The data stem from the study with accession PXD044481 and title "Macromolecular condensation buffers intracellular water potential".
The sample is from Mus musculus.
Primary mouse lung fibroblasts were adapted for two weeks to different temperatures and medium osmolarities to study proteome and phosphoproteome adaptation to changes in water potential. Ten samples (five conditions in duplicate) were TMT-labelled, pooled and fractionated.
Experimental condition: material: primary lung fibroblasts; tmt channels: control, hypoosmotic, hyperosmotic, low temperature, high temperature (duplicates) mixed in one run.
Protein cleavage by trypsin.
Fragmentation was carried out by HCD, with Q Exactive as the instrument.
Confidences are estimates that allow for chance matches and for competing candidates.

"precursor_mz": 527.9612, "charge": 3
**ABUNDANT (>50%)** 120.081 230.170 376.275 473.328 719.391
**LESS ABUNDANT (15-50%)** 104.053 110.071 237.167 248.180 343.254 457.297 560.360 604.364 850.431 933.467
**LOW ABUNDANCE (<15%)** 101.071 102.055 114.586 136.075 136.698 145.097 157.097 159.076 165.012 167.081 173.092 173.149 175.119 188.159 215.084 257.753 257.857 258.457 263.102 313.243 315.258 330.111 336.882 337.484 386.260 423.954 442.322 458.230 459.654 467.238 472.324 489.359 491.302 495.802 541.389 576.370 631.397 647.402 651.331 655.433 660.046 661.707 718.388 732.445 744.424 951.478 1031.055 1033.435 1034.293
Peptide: (tmt)-LNFDMTASPK(tmt), 99%
Modified residues: a TMT 6/10/11-plex tag on the N-terminus and a TMT 6/10/11-plex tag on K10 | Molecular formula: C65[13C]8H118N14[15N]2O20S | Monoisotopic mass: 1580.8638 Da | Backbone bonds with an ion: 9 of 9 | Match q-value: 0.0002 | Order not shown by the fragments: none
Peak assignments: 104.053 (immonium M); 120.081 (immonium F); 145.097 (int. TA-CO); 159.076 (int. AS); 173.092 (int. TA); 230.170 (cleaved tag); 237.167 (y2++); 263.102 (int. FD); 315.258 (a1); 343.254 (b1); 376.275 (y1); 457.297 (b2); 473.328 (y2); 560.360 (y3); 576.370 (a3); 604.364 (b3); 631.397 (y4); 719.391 (b4); 732.445 (y5); 850.431 (b5); 933.467 (b6-H2O); 951.478 (b6)